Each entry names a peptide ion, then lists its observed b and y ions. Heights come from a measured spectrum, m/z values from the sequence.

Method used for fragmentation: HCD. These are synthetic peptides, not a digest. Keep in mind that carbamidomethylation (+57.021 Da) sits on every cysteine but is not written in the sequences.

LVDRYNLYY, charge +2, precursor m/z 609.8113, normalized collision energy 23
peak 182.081 329 [y1]
peak 213.160 38 [b2]
peak 345.145 311 [y2]
peak 381.201 38 [b6^2]
peak 437.743 136 [b7^2]
peak 458.229 11 [y3]
peak 484.288 13 [b4]
peak 519.274 80 [b8^2]
peak 647.351 19 [b5]
peak 761.394 168 [b6]
peak 874.478 999 [b7]
peak 891.436 8 [y6]
peak 1006.463 120 [y7]
peak 1037.542 508 [b8]
peak 1105.531 20 [y8]

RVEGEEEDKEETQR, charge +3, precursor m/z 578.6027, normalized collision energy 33
peak 175.119 171 [y1]
peak 385.219 130 [b3]
peak 395.706 304 [y6^2]
peak 404.225 240 [y3]
peak 415.188 74 [b7^2]
peak 453.220 392 [y7^2]
peak 517.741 115 [y8^2]
peak 533.268 512 [y4]
peak 571.283 425 [b5]
peak 582.262 135 [y9^2]
peak 601.270 269 [b10^2]
peak 662.310 999 [y5]
peak 700.326 419 [b6]
peak 789.350 120 [y13^2]
peak 790.405 158 [y6]
peak 829.369 409 [b7]
peak 905.432 167 [y7]
peak 944.396 676 [b8]
peak 1072.491 83 [b9]

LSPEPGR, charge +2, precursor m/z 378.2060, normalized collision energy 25
peak 175.119 174 [y1]
peak 201.123 208 [b2]
peak 278.148 999 [y5^2]
peak 321.664 63 [y6^2]
peak 329.193 472 [y3]
peak 458.236 63 [y4]
peak 555.289 595 [y5]
peak 642.321 149 [y6]

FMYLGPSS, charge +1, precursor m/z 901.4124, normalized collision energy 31
peak 193.082 51 [y2]
peak 279.116 348 [b2]
peak 290.135 895 [y3]
peak 347.156 999 [y4]
peak 442.180 333 [b3]
peak 460.240 256 [y5]
peak 612.285 41 [b5]
peak 623.304 103 [y6]
peak 709.338 38 [b6]

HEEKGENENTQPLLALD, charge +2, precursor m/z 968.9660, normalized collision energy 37
peak 247.129 600 [y2]
peak 267.109 999 [b2]
peak 396.151 185 [b3]
peak 524.246 167 [b4]
peak 584.747 190 [b10^2]
peak 641.387 140 [y6]
peak 648.776 874 [b11^2]
peak 697.303 199 [b12^2]
peak 710.310 446 [b6]
peak 753.845 189 [b13^2]
peak 824.353 145 [b7]
peak 953.396 512 [b8]
peak 1067.439 339 [b9]
peak 1296.545 907 [b11]

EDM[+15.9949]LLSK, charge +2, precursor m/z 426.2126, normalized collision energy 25
peak 147.113 247 [y1]
peak 234.145 999 [y2]
peak 245.077 18 [b2]
peak 304.178 93 [y5^2]
peak 347.229 579 [y3]
peak 361.691 69 [y6^2]
peak 392.112 45 [b3]
peak 460.313 267 [y4]
peak 505.196 19 [b4]
peak 607.348 143 [y5]
peak 722.375 81 [y6]

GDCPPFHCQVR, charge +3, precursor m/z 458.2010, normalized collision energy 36
peak 173.056 281 [b2]
peak 175.119 395 [y1]
peak 274.187 76 [y2]
peak 333.086 109 [b3]
peak 350.171 815 [y5^2]
peak 402.246 159 [y3]
peak 423.706 346 [y6^2]
peak 472.232 780 [y7^2]
peak 520.758 715 [y8^2]
peak 562.277 919 [y4]
peak 699.336 999 [y5]
peak 846.404 653 [y6]
peak 943.457 927 [y7]
peak 1040.509 16 [y8]

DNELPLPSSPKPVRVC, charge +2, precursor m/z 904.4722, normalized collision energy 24
peak 179.048 26 [y1]
peak 230.077 110 [b2]
peak 359.120 611 [b3]
peak 434.218 37 [y3]
peak 472.204 279 [b4]
peak 563.805 211 [y10^2]
peak 569.257 110 [b5]
peak 620.348 9 [y11^2]
peak 630.339 114 [y5]
peak 668.874 999 [y12^2]
peak 682.341 93 [b6]
peak 725.416 252 [y13^2]
peak 765.917 40 [b14^2]
peak 779.393 8 [b7]
peak 789.937 63 [y14^2]
peak 815.452 140 [b15^2]
peak 846.959 343 [y15^2]
peak 855.487 109 [y7]
peak 942.519 45 [y8]
peak 953.457 20 [b9]
peak 1029.551 31 [y9]
peak 1126.604 462 [y10]
peak 1178.605 20 [b11]
peak 1239.688 31 [y11]
peak 1336.741 510 [y12]
peak 1374.726 15 [b13]
peak 1449.825 15 [y13]

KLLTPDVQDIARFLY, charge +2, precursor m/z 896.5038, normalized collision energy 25
peak 182.081 25 [y1]
peak 242.186 144 [b2]
peak 295.165 35 [y2]
peak 355.270 243 [b3]
peak 456.318 735 [b4]
peak 598.335 64 [y4]
peak 668.398 200 [b6]
peak 668.848 185 [y11^2]
peak 669.372 134 [y5]
peak 675.891 116 [b12^2]
peak 719.372 113 [y12^2]
peak 749.425 180 [b13^2]
peak 767.466 53 [b7]
peak 775.914 58 [y13^2]
peak 782.456 291 [y6]
peak 805.967 999 [b14^2]
peak 832.456 151 [y14^2]
peak 1010.552 168 [b9]
peak 1025.542 96 [y8]
peak 1123.636 25 [b10]
peak 1124.610 200 [y9]
peak 1239.637 38 [y10]
peak 1336.690 633 [y11]
peak 1437.737 137 [y12]
peak 1550.821 35 [y13]

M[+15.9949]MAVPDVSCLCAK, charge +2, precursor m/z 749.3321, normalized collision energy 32
peak 147.113 148 [y1]
peak 218.150 150 [y2]
peak 279.083 497 [b2]
peak 350.120 762 [b3]
peak 378.181 39 [y3]
peak 449.189 105 [b4]
peak 651.295 30 [y5]
peak 738.327 116 [y6]
peak 837.396 150 [y7]
peak 952.423 36 [y8]
peak 1049.475 999 [y9]
peak 1148.544 45 [y10]
peak 1219.581 99 [y11]

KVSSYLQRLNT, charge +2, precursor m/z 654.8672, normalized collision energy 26
peak 120.066 14 [y1]
peak 228.171 215 [b2]
peak 234.108 48 [y2]
peak 315.203 72 [b3]
peak 347.193 14 [y3]
peak 402.235 30 [b4]
peak 481.775 43 [b8^2]
peak 503.294 93 [y4]
peak 538.317 125 [b9^2]
peak 541.285 9 [y9^2]
peak 565.298 70 [b5]
peak 590.820 21 [y10^2]
peak 595.338 439 [b10^2]
peak 631.352 150 [y5]
peak 678.382 65 [b6]
peak 744.436 205 [y6]
peak 806.441 36 [b7]
peak 907.500 140 [y7]
peak 962.542 37 [b8]
peak 994.532 159 [y8]
peak 1075.626 35 [b9]
peak 1081.564 999 [y9]
peak 1180.632 249 [y10]

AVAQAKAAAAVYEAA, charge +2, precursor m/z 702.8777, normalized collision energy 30
peak 161.092 163 [y2]
peak 171.113 143 [b2]
peak 242.150 83 [b3]
peak 290.135 77 [y3]
peak 370.208 62 [b4]
peak 391.730 86 [b9^2]
peak 427.248 413 [b10^2]
peak 441.246 105 [b5]
peak 453.198 105 [y4]
peak 476.782 405 [b11^2]
peak 558.314 131 [b12^2]
peak 569.341 26 [b6]
peak 622.835 44 [b13^2]
peak 640.378 93 [b7]
peak 658.354 41 [b14^2]
peak 711.415 210 [b8]
peak 782.452 291 [b9]
peak 853.489 655 [b10]
peak 952.557 999 [b11]
peak 964.510 24 [y10]
peak 1115.621 154 [b12]
peak 1244.663 47 [b13]

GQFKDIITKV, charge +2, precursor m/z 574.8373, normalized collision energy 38
peak 118.086 104 [y1]
peak 186.087 999 [b2]
peak 246.181 634 [y2]
peak 333.156 160 [b3]
peak 347.229 300 [y3]
peak 460.313 98 [y4]
peak 573.397 123 [y5]
peak 576.278 622 [b5]
peak 688.424 114 [y6]
peak 689.362 568 [b6]
peak 802.446 176 [b7]
peak 816.519 107 [y7]
peak 903.493 88 [b8]
peak 963.587 110 [y8]

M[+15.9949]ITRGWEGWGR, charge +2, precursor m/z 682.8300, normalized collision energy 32
peak 175.119 471 [y1]
peak 232.140 153 [y2]
peak 261.127 149 [b2]
peak 362.174 55 [b3]
peak 418.220 54 [y3]
peak 475.241 999 [y4]
peak 502.246 96 [y8^2]
peak 518.276 100 [b4]
peak 552.770 114 [y9^2]
peak 604.284 215 [y5]
peak 609.312 239 [y10^2]
peak 761.376 46 [b6]
peak 790.363 147 [y6]
peak 847.385 741 [y7]
peak 890.419 236 [b7]
peak 947.440 147 [b8]
peak 1133.520 103 [b9]
peak 1190.541 61 [b10]